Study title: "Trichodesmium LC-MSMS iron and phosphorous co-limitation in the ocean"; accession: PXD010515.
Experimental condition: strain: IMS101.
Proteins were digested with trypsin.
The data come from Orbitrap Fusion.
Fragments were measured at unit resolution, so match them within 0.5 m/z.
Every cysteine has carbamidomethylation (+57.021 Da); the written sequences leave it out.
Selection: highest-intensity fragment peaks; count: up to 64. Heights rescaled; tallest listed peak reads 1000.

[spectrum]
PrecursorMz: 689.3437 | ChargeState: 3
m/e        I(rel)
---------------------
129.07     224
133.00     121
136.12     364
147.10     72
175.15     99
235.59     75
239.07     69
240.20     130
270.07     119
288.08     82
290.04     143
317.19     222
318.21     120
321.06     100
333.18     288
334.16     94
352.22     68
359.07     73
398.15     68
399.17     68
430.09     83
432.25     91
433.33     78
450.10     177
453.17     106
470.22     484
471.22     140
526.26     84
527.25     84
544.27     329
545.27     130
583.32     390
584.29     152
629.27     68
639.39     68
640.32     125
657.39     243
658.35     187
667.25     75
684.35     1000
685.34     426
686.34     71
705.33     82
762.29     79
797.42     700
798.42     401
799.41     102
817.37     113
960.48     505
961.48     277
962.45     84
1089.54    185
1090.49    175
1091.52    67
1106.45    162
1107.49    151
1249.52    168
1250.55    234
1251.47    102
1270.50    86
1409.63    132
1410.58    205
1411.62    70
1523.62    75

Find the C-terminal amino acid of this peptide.
Arginine, i.e. R.

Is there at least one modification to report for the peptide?
Nope.

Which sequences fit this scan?
KQSSLICCEYITLHGTR
Confidence: 0.99

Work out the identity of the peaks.
y1 +R (175.15) | y3 +GT (333.18) | y4 +H (470.22) | y4++ (235.59) | y5 +L (583.32) | y6 +T (684.35) | y7 +I (797.42) | y7++ (399.17) | y8 +Y (960.48) | y8+++ (321.06) | y9 +E (1089.54) | y10 +C (1249.52) | y11 +C (1409.63) | y11++ (705.33) | y12++ +I (762.29) | b2++ +KQ (129.07) | b5 +SSL (544.27) | b6 +I (657.39) | b7 +C (817.37) | b9 +CE (1106.45) | y4-NH3 (453.17) | y6-NH3 (667.25) | b2-H2O (239.07) | b2-NH3 (240.20) | b5-H2O (526.26) | b5-NH3 (527.25) | b6-H2O (639.39) | b6-NH3 (640.32) | a6 (629.27) | Imm-Y (136.12) | y4 isotope (471.22) | y5 isotope (584.29) | y6 isotope (685.34) | y7 isotope (798.42) | y8 isotope (961.48)